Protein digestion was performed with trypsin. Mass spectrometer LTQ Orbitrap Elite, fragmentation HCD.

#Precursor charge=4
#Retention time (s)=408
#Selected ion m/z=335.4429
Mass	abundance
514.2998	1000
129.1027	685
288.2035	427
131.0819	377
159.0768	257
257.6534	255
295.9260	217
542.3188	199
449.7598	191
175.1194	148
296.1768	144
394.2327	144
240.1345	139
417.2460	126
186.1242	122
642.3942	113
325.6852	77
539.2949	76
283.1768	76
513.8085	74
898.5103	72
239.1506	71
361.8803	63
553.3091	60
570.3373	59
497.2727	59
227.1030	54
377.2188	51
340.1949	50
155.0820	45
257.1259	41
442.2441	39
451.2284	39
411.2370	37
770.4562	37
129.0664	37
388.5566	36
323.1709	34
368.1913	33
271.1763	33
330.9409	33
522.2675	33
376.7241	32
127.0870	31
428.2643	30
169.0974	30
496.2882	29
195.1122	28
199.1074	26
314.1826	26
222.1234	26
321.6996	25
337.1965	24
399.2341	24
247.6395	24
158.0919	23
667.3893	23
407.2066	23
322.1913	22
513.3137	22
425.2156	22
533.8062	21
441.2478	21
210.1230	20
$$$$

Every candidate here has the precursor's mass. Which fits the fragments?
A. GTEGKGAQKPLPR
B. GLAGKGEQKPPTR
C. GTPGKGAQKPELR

Final answer: C, GTPGKGAQKPELR. Matched ions (b and y): 3 for A, 1 for B and 16 for C.

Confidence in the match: confident, 99%
Assigned peaks: [(127.0870, "int. PG-28"), (129.0664, "int. GA"), (131.0819, "a2"), (155.0820, "int. PG"), (158.0919, "y1-17"), (159.0768, "b2"), (175.1194, "y1"), (186.1242, "int. GK"), (199.1074, "int. TP"), (227.1030, "int. PE"), (257.1259, "int. GAQ"), (257.6534, "y4^2"), (271.1763, "y2-17"), (283.1768, "int. PGK"), (288.2035, "y2"), (295.9260, "y11^4"), (296.1768, "y11^4 iso1"), (314.1826, "int. GKGA"), (321.6996, "y5^2"), (330.9409, "precursor-18^4"), (361.8803, "y10^3"), (376.7241, "y6-18^2"), (377.2188, "y6-17^2"), (394.2327, "y11^3"), (399.2341, "y3-18"), (411.2370, "int. PGKGA"), (417.2460, "y3"), (441.2478, "b5"), (449.7598, "y8^2"), (496.2882, "y4-18"), (497.2727, "y4-17"), (513.8085, "y9^2"), (514.2998, "y4"), (533.8062, "y10-17^2"), (539.2949, "int. PGKGAQ"), (542.3188, "y10^2"), (642.3942, "y5"), (770.4562, "y6"), (898.5103, "y8")]